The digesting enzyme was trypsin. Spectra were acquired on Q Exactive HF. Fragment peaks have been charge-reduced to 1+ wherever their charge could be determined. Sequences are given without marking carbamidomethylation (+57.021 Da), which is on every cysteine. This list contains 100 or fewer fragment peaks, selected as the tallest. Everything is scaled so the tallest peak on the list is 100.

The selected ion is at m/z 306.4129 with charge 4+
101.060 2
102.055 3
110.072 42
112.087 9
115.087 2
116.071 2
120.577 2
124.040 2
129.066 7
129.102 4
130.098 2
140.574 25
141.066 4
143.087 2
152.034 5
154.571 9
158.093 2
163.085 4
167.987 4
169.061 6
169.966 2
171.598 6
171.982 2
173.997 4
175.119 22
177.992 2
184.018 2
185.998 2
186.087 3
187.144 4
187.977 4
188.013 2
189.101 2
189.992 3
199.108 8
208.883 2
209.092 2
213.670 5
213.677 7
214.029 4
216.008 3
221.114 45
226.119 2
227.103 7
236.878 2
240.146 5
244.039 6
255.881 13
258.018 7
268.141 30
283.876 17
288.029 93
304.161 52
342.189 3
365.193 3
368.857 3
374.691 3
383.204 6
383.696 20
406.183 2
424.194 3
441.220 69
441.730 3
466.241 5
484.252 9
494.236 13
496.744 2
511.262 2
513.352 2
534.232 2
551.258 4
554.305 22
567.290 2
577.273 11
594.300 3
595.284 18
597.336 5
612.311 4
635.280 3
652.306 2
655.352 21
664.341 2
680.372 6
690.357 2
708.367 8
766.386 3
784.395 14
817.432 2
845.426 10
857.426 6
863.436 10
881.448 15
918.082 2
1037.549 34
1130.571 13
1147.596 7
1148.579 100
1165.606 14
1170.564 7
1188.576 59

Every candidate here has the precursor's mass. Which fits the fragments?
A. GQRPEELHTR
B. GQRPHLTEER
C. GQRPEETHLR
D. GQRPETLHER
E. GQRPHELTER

D.

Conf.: 99%
Peak identities:
y9-17	1148.579
y3	441.220
y2	304.161
y3^2	221.114
imm H	110.072
y8	1037.549
y1	175.119
y4	554.305
y5	655.352
y6-18^2	383.696
y7	881.448
y9	1165.606
y6	784.395
y7-18	863.436
imm R-17	112.087
RPET internal	484.252
PE-28 internal	199.108
PE internal	227.103
y9-18	1147.596
RPE internal	383.204
b3^2	171.598
b2-17	169.061
b5-17	551.258
b3-17^2	163.085
imm E	102.055
y6-18	766.386
b3	342.189
y3-17	424.194
b2	186.087
RPE-18 internal	365.193
a2	158.093
b6-17	652.306
QRPE internal	511.262
PE-18 internal	209.092